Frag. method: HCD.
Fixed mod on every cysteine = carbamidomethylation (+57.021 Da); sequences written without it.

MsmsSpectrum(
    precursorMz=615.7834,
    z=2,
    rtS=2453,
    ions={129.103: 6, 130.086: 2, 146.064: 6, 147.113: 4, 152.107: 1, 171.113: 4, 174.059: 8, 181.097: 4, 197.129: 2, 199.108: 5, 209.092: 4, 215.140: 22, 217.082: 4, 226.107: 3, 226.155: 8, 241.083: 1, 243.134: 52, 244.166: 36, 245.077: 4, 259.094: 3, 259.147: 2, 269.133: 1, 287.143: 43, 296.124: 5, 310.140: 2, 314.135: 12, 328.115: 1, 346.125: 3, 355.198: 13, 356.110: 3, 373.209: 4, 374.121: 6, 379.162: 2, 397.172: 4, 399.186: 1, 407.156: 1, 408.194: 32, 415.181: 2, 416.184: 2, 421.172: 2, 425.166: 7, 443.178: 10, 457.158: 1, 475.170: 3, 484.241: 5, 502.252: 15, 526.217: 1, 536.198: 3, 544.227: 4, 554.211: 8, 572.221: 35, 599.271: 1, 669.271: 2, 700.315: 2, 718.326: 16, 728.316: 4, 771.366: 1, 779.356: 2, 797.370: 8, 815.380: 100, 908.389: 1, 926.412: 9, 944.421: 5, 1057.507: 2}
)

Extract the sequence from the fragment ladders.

With m/z 615.7834 and charge 2+, the precursor has a neutral mass of 1229.552 Da.

y ions: C-terminus first, starting mass water plus a proton (19.018):
y1 147.113: +128.095 = K
y2 244.166: +97.053 = P
y3 373.209: +129.043 = E
y4 502.252: +129.043 = E
y6 718.326: +216.074 = a gap (could be D + T, or E + S, in either order)
y7 815.380: +97.054 = P
y8 944.421: +129.041 = E
y9 1057.507: +113.086 = L/I
Interval from the last y ion to the full peptide (MH+): 173.05 = M with the terminal +42.01

The b series is read from the N-terminus and starts from a proton (1.007):
b1 174.059: +173.052 = M with the terminal +42.01
b2 287.143: +113.084 = L/I
b3 416.184: +129.041 = E

Reading, N- to C-terminus: (ac)-MLEP[gap 216.074]EEPK (unresolved stretches are given as masses). L stands for leucine or isoleucine, which have the same mass.

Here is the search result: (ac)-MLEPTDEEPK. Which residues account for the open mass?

Gap 216.074 -> TD (216.075)
The peptide's calculated mass is 1229.549 Da.

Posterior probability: 0.99
Peak identities: y1-H2O = 129.103, y1-NH3 = 130.086, a1 = 146.064, y1 = 147.113, internal PT-CO = 171.113, b1 = 174.059, internal PT-H2O = 181.097, internal PT = 199.108, internal LE-CO = 215.140, internal TD = 217.082, y2-H2O = 226.155, internal EE-H2O = 241.083, internal LE = 243.134, y2 = 244.166, internal DE = 245.077, internal EE = 259.094, a2 = 259.147, b2-H2O = 269.133, b2 = 287.143, internal PTD-H2O = 296.124, internal PTD = 314.135, internal TDE-H2O = 328.115, internal TDE = 346.125, y3-H2O = 355.198, internal DEE-H2O = 356.110, y3 = 373.209, internal DEE = 374.121, y7-H2O(2+) = 399.186, y7(2+) = 408.194, b3 = 416.184, internal EPTD = 443.178, internal TDEE = 475.170, y4-H2O = 484.241, y4 = 502.252, internal PTDEE = 572.221, y5-H2O = 599.271, internal PTDEEP = 669.271, y6-H2O = 700.315, y6 = 718.326, y7-H2O = 797.370, y7 = 815.380, y8-H2O = 926.412, y8 = 944.421, y9 = 1057.507